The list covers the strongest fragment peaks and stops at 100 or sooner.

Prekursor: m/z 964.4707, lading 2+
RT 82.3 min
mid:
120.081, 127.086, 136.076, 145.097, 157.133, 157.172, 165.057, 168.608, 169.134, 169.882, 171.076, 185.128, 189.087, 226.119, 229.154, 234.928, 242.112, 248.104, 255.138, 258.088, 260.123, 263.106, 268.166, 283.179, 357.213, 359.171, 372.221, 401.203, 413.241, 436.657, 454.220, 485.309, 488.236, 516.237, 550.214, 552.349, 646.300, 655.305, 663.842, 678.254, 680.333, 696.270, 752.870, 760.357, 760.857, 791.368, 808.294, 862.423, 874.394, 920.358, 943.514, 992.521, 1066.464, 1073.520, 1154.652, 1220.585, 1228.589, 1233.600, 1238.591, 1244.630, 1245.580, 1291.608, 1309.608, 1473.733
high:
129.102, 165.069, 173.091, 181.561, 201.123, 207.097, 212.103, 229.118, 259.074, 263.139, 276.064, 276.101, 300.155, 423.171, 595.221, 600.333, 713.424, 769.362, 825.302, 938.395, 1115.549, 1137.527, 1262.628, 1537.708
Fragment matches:
m/z 120.08: Imm-F
m/z 145.10: int. AT-CO
m/z 157.13: int. AI-CO
m/z 173.09: int. AT
m/z 185.13: int. AI
m/z 189.09: y2-H2O
m/z 201.12: int. ID-CO
m/z 207.10: y2
m/z 212.10: b2-CH4SO
m/z 229.12: int. ID
m/z 248.10: a2
m/z 258.09: b2-H2O
m/z 259.07: b2-NH3
m/z 260.12: y3-H2O
m/z 276.10: b2
m/z 300.16: int. AID
m/z 357.21: int. ATAI
m/z 359.17: b3-CH4SO
m/z 372.22: int. KATA
m/z 401.20: int. TAID
m/z 413.24: int. AIDI
m/z 423.17: b3
m/z 488.24: y5-H2O
m/z 595.22: b5
m/z 646.30: b12-H2O^2
m/z 655.31: b12^2
m/z 678.25: b6-H2O
m/z 696.27: b6
m/z 760.36: b14-H2O^2
m/z 760.86: b14-NH3^2
m/z 769.36: b14^2
m/z 808.29: b7-NH3
m/z 825.30: b7
m/z 874.39: b8-CH4SO
m/z 938.40: b8
m/z 1073.52: b10-CH4SO
m/z 1137.53: b10
m/z 1220.59: b11-H2O
m/z 1238.59: b11
m/z 1291.61: b12-H2O
m/z 1309.61: b12
m/z 1537.71: b14
Ranking:
1) M[Oxidation]QFGDTEIKATAIDIATS [high, 99%]
Chemical formula: C82H134N20O31S; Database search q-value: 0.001; Protein's organism: Homo sapiens; Neutral mass: 1926.927 Da; Specificity: one end was not made by the enzyme

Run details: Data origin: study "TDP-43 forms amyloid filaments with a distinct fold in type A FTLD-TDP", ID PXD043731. The sample material stems from Homo sapiens. Proteolysis: chymotrypsin. Instrument: Orbitrap Eclipse (fragmentation by HCD).